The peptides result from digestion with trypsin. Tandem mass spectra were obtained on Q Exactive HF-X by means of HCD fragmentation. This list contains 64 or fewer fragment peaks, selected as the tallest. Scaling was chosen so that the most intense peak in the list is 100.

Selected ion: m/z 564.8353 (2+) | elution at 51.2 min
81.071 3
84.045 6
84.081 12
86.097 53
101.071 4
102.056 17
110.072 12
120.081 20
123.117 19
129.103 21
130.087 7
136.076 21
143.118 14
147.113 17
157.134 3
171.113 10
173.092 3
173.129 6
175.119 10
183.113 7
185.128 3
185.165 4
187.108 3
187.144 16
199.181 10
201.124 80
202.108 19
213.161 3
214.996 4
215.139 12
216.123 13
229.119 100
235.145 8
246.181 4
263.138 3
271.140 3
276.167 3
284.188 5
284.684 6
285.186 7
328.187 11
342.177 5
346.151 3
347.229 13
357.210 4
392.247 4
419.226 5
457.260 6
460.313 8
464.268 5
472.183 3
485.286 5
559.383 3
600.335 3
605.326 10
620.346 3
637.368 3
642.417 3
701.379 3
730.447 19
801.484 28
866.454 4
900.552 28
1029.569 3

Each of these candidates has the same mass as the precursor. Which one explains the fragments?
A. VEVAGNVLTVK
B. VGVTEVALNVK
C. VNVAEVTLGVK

Candidate A. Matching the b and y ions to the spectrum gives 10 for A, 3 for B and 2 for C.

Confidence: 0.99
Annotation:
y1: 147.11
y2: 246.18
y3: 347.23
y4: 460.31
y5: 559.38
y7: 730.45
y8: 801.48
y9: 900.55
b2: 229.12
b3: 328.19
y1-18: 129.10
y1-17: 130.09
y7-17^2: 357.21
a2: 201.12
internal-VA-28: 143.12
internal-VA: 171.11
internal-VL-28: 185.17
internal-LT-28: 187.14
internal-VL: 213.16
internal-LT: 215.14
internal-GNV: 271.14
internal-VAGN: 342.18
imm. E-18: 84.05
imm. K-17: 84.08
imm. L/I: 86.10
imm. E: 102.06